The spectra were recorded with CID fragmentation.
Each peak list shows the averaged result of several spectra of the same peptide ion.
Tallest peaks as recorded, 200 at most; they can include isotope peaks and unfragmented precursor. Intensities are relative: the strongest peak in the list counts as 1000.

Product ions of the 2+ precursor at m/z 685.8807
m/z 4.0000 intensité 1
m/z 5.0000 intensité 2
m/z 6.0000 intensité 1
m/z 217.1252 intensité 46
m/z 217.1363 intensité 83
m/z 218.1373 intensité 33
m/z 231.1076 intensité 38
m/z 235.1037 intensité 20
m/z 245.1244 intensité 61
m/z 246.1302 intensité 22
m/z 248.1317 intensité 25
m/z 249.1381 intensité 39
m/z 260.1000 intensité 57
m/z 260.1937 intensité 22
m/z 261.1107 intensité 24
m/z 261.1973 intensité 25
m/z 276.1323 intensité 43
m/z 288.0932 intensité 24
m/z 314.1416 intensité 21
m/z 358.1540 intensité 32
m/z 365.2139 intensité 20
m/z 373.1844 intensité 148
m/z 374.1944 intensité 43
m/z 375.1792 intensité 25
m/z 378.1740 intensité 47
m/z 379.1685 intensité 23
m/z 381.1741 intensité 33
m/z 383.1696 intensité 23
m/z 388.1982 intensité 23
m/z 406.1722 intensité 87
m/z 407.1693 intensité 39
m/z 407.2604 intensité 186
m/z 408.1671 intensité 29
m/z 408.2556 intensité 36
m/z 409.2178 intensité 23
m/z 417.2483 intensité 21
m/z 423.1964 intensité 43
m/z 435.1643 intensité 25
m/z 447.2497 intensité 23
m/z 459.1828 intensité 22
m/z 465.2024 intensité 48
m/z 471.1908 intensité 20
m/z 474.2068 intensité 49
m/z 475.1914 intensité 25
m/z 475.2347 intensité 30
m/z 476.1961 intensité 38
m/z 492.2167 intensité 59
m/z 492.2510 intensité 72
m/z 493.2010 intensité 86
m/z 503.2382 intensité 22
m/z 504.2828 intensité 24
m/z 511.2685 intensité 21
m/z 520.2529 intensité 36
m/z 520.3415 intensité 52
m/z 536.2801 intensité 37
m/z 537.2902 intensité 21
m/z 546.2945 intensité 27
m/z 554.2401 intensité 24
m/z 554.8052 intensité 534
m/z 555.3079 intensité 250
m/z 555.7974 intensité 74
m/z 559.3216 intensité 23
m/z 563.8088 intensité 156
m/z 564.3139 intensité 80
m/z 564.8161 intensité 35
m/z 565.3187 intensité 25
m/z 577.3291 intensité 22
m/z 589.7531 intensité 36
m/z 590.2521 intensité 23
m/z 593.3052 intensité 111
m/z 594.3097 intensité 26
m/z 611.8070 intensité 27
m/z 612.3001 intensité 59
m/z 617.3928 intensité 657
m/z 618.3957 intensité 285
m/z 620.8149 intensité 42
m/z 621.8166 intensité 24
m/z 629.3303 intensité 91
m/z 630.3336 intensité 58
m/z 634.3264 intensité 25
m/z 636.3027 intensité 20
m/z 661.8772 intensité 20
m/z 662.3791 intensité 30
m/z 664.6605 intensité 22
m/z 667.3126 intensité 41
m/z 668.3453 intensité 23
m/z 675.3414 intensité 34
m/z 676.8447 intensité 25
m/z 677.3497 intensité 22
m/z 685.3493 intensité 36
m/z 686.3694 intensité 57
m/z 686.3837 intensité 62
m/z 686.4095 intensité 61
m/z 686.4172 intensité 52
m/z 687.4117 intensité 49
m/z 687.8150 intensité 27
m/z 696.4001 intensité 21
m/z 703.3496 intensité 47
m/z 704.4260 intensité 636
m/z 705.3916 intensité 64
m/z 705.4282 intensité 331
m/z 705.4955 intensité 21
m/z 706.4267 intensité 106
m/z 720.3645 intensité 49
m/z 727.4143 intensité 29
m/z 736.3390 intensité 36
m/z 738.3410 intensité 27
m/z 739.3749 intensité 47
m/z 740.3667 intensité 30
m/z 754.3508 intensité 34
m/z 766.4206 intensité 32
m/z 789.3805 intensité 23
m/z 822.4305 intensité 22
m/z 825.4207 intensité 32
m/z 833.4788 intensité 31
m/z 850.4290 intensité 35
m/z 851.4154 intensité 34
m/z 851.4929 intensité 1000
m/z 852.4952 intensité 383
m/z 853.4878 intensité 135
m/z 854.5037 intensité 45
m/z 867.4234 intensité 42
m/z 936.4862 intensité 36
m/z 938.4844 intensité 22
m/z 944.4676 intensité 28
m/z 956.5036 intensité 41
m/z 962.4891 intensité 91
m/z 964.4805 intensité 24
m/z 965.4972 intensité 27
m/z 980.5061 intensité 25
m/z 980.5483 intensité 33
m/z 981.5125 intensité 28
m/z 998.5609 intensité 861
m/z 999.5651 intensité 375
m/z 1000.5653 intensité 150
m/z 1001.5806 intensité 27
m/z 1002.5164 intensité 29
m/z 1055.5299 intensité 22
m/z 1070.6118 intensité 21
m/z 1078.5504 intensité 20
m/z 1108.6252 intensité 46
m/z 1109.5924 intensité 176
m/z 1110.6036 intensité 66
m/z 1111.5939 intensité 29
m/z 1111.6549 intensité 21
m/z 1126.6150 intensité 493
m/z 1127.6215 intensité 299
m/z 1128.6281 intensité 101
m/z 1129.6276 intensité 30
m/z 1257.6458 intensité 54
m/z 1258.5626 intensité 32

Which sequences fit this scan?
  LMQFFSPIFLK (prob. 0.99)

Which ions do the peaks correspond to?
260.1937 y2+, 407.2604 y3+, 520.3415 y4+, 617.3928 y5+, 704.4260 y6+, 851.4929 y7+, 998.5609 y8+, 1126.6150 y9+, 563.8088 y9++, 1257.6458 y10+, 629.3303 y10++, 245.1244 b2+, 373.1844 b3+, 520.2529 b4+, 667.3126 b5+, 754.3508 b6+, 964.4805 b8+, 833.4788 y7-H2O+, 417.2483 y7-H2O++, 980.5483 y8-H2O+, 1109.5924 y9-NH3+, 554.8052 y9-H2O++, 620.8149 y10-NH3++, 736.3390 b6-H2O+, 217.1363 a2+, 492.2510 a4+, 936.4862 a8+, 235.1037 internal FS, 248.1317 internal QF-CO, 260.1000 internal MQ, 276.1323 internal QF, 407.1693 internal MQF, 423.1964 internal QFF, 554.2401 internal MQFF, 246.1302 b2+ isotope, 374.1944 b3+ isotope, 555.3079 y9-H2O++ isotope, 564.3139 y9++ isotope, 564.8161 y9++ 2nd isotope, 565.3187 y9++ 3rd isotope, 618.3957 y5+ isotope, 705.4282 y6+ isotope, 706.4267 y6+ 2nd isotope, 852.4952 y7+ isotope, 853.4878 y7+ 2nd isotope, 854.5037 y7+ 3rd isotope, 965.4972 b8+ isotope, 999.5651 y8+ isotope, 1000.5653 y8+ 2nd isotope, 1001.5806 y8+ 3rd isotope, 1110.6036 y9-NH3+ isotope, 1111.5939 y9-NH3+ 2nd isotope, 1127.6215 y9+ isotope, 1128.6281 y9+ 2nd isotope, 1129.6276 y9+ 3rd isotope

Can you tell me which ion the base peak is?
You are looking at y7+ at m/z 851.4929, which corresponds to the last 7 residues (FSPIFLK), charge 1+.

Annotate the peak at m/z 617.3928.
The peak at m/z 617.3928 is assigned to y5+, which represents the last 5 residues (PIFLK), charge 1+.